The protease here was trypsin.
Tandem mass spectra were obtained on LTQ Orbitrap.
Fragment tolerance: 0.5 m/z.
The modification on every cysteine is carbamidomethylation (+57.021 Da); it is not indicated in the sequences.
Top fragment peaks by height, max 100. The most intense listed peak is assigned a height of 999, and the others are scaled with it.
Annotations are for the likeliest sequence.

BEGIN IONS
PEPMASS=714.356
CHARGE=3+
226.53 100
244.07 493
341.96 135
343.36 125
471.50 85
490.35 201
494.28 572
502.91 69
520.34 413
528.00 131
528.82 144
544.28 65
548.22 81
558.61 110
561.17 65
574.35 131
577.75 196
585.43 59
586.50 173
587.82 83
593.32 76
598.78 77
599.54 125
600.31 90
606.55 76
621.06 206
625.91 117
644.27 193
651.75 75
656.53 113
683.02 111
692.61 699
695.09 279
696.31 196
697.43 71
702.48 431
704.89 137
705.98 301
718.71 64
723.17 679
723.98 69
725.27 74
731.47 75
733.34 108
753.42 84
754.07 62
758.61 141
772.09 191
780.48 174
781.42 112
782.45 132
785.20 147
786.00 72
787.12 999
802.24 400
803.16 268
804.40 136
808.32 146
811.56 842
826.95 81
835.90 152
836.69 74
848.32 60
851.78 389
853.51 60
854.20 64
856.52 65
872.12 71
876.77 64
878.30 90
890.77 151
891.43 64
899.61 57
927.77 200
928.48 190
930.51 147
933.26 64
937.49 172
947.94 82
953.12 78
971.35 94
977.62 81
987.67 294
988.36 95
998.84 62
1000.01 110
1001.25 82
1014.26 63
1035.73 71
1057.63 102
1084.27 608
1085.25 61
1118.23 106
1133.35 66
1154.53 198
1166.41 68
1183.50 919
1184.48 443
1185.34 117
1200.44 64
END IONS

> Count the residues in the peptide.
Number of residues: 19.

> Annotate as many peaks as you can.
520.34 y4; 987.67 y9; 494.28 y9(2+); 558.61 y10(2+); 772.09 y13(2+); 835.90 y15(2+); 1154.53 b10; 811.56 b15(2+); 723.17 y13-98(2+); 758.61 y14-98(2+); 787.12 y15-98(2+); 851.78 y16-98(2+); 928.48 b9-98; 528.82 b10-98(2+); 621.06 b12-98(2+); 577.75 b10(2+) or b11-98(2+)

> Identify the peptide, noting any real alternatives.
[Acetyl]-ADLEGALS[Phospho]FKPSPSVPLYK
ID confidence: 0.95

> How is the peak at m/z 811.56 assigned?
The ion at m/z 811.56 is b15(2+), corresponding to the first 15 residues (ADLEGALSFKPSPSV), charge 2+.

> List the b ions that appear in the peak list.
b10 and b15.

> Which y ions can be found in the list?
y4, y9, y10, y13 and y15.

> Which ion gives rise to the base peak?
The ion y15-98(2+) accounts for m/z 787.12: the last 15 residues (GALSFKPSPSVPLYK), charge 2+ after loss of phosphoric acid.